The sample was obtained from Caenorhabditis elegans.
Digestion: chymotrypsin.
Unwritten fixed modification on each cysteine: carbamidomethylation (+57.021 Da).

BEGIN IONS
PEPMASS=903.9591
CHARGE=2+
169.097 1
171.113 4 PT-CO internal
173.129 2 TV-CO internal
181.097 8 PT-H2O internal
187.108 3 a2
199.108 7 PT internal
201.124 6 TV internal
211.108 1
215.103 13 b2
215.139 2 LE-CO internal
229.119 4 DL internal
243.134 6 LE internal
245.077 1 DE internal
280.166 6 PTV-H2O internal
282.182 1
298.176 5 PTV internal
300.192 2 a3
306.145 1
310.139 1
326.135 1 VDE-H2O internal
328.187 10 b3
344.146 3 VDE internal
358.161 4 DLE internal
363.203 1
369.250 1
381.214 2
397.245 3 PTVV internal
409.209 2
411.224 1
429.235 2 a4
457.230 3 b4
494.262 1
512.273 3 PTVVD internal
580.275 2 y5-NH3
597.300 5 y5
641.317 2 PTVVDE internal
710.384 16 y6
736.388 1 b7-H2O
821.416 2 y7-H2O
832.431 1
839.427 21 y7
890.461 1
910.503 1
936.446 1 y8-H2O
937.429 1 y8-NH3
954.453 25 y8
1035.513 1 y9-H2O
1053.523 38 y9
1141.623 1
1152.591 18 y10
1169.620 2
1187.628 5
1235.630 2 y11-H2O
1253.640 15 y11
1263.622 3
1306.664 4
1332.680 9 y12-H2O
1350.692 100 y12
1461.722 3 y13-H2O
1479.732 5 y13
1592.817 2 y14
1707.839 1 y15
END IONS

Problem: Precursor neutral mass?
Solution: Multiplying (m/z − 1.00728) by 2 gives a neutral mass of 1805.904 Da.

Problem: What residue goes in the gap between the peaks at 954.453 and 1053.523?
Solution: With a residue mass of 99.068, valine (V) matches the gap of 99.070.

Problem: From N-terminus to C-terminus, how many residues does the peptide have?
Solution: The peptide has 16 residues.

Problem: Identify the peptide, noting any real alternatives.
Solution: VDLEPTVVDEIRTGTY (almost certain, 99%)

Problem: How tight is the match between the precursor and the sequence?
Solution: The theoretical m/z is 903.9596, which gives an error of -0.6 ppm.

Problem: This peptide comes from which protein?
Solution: Tubulin alpha-2 chain (tba-2, P34690), residues 66 to 81; it is shared, with other genes numbering 1.

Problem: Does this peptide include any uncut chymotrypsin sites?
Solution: The count is 1, after L3.

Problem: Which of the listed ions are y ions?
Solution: y5, y6, y7, y8, y9, y10, y11, y12, y13, y14 and y15.